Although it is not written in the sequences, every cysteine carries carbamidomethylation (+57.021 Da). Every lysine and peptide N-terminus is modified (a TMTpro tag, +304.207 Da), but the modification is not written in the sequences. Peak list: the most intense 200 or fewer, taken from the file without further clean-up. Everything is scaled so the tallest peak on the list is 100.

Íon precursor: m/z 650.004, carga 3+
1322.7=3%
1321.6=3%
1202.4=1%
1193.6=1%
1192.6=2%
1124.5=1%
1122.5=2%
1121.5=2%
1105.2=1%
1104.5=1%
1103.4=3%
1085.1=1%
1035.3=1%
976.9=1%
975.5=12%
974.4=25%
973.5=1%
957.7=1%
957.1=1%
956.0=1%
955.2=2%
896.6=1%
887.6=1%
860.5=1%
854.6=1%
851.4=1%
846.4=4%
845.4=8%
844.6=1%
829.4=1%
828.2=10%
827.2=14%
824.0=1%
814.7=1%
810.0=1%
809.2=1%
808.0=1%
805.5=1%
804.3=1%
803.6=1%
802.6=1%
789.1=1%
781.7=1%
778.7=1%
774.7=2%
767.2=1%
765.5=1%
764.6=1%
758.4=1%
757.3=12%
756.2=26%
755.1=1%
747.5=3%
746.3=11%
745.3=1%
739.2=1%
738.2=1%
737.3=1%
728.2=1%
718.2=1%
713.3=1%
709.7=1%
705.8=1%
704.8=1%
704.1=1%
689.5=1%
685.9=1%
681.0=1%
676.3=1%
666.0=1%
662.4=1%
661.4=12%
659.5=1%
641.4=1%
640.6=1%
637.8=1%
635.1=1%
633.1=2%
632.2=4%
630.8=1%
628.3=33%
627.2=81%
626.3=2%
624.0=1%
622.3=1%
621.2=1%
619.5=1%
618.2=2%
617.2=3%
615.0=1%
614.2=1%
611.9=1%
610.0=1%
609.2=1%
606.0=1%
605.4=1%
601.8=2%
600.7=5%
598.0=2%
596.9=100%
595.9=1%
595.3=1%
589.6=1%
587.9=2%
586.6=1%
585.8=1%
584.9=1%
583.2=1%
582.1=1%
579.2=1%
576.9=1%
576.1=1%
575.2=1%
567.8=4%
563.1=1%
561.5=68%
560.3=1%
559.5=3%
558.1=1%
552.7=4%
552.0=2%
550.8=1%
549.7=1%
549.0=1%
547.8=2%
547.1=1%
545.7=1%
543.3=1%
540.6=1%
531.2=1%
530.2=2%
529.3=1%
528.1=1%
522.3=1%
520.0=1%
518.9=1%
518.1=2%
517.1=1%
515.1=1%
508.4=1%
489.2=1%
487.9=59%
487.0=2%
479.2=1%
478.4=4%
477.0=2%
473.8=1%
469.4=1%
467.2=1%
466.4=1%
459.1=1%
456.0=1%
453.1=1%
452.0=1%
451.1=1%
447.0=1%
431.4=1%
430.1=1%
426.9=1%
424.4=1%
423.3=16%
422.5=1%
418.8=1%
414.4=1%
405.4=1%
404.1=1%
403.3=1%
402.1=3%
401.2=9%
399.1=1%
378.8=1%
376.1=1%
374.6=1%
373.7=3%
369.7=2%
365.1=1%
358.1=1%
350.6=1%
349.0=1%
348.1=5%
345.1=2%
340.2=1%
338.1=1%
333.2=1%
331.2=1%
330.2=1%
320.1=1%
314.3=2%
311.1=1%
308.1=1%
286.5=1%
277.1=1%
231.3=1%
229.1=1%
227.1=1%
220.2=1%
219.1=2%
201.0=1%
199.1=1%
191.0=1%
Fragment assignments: y3 +PER = 401.2 | y5 +PE = 627.2 | y6 +E = 756.2 | y7 +A = 827.2 | y8++ +F = 487.9 | y9 +E = 1103.4 | b3 +VNV = 617.2 | b4 +E = 746.3 | b5 +V = 845.4 | b5++ = 423.3 | b7 +EF = 1121.5 | b7++ = 561.5 | b8 +A = 1192.6 | b8++ = 596.9 | b9 +E = 1321.6 | b9++ = 661.4 | b6 or y8 = 974.4 | y3 M+1 = 402.1 | y5 M+1 = 628.3 | y6 M+1 = 757.3 | b5 M+1 = 846.4 | y9 M+1 = 1104.5 | b8 M+1 = 1193.6 | b9 M+1 = 1322.7
Best hit: VNVEVEFAEPEPER (99%)
PTMs: only the fixed ones; Elemental formula: C80[13C]7H135N19[15N]2O29; Bonds covered: 8 of 13; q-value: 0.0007; Protein: Titin (TTN, Q8WZ42); Protein positions: 1645-1658; Neutral mass: 1946.990 Da; Residues the ladder does not order: V1-V3, P10-E11, P12-R14

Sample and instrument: Biological source: Homo sapiens. The digest was prepared with trypsin. Spectra were recorded on Orbitrap Fusion Lumos using CID fragmentation. Fragments were measured at unit resolution, so match them within 0.5 m/z.